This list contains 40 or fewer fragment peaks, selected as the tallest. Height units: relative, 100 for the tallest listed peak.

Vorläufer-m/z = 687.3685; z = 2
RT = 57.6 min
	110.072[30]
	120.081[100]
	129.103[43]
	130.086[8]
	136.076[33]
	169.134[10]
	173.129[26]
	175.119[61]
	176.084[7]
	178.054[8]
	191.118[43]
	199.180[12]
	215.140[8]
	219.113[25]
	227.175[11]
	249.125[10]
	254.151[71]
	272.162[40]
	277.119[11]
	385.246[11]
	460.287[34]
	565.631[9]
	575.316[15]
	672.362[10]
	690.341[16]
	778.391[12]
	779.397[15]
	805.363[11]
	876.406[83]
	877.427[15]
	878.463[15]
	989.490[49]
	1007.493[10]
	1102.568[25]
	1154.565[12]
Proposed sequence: GTILIADDDTAIR (high, 99%)
Modifications: none | Monoisotopic mass: 1372.7198 Da | Precursor error: +1.9 ppm | Bond coverage: 8 of 12 | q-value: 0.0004 | Neutral mass: 1372.722 Da
Annotation: 175.12 y1, 199.18 int(IL-28), 215.14 int(TI), 227.18 int(IL), 254.15 b3-18, 272.16 b3, 385.25 b4, 460.29 y4, 575.32 y5, 690.34 y6, 805.36 y7, 876.41 y8, 989.49 y9, 1102.57 y10

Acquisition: The sample was sourced from Hyphomicrobium sp. MC8b. Cell pellets lysed in LDS buffer with bead beating; short SDS-PAGE, single gel band in-gel trypsin digestion; nanoLC C18 90-min gradient on Q Exactive HF, Top20 data-dependent HCD, label-free quantification. Sample conditions: strain: MC8b; material: cells; medium: mineral minimal medium; time: exponential phase; genome: PRJEB40967. Digestion was done with trypsin. Measurements were performed with Q Exactive HF as the instrument.